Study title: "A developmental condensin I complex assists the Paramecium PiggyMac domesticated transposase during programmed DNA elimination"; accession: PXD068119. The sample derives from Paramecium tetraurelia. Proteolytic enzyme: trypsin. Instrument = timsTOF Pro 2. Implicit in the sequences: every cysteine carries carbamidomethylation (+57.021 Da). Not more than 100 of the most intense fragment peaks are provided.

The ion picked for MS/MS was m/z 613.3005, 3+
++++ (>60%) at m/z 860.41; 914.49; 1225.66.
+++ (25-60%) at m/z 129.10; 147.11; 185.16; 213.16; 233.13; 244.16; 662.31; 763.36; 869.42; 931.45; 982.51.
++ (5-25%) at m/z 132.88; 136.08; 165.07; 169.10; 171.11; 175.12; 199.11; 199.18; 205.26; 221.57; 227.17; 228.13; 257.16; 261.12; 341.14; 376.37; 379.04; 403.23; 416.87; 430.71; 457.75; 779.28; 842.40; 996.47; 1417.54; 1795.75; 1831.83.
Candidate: M(+15.99)QNGPHLLAPTGSDLDR
Chance of being right: 90%
Other candidates: -
Monoisotopic mass: 1836.8788 Da; Precursor error: +0.4 ppm; Explained intensity: 39%; Cleavages seen: 7 of 16; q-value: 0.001; Precursor neutral mass: 1836.880 Da
Assignments: 175.12 is y1, 403.23 is y3, 662.31 is y6, 763.36 is y7, 860.41 is y8, 430.71 is y8 2+, 931.45 is y9, 341.14 is b6 2+, 842.40 is y8-H2O, 914.49 is b9-CH4SO